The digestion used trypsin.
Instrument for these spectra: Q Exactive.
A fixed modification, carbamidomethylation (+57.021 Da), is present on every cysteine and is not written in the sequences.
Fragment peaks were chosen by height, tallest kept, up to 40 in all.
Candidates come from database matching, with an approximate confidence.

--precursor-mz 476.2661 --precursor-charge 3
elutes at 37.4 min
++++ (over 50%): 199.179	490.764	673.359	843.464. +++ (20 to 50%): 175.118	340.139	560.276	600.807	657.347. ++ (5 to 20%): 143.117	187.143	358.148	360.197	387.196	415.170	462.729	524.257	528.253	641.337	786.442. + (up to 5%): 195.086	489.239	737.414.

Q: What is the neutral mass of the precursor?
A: It is 1425.776 Da, since (m/z − 1.00728) × 3 gives that value.

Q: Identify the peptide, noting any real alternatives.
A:
  IIGYHGILAENAR (99%)

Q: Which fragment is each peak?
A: 175.12 = y1, 360.20 = y3, 489.24 = y4, 560.28 = y5, 673.36 = y6, 786.44 = y7, 843.46 = y8, 490.76 = y9++, 600.81 = y11++, 657.35 = y12++, 641.34 = b6, 199.18 = a2, 195.09 = internal-HG, 358.15 = internal-GYH, 415.17 = internal-GYHG

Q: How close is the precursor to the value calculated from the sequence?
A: By calculation the m/z is 476.2649, which means an error of +2.5 ppm.

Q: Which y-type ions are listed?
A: y1, y3, y4, y5, y6, y7, y8, y9, y11 and y12.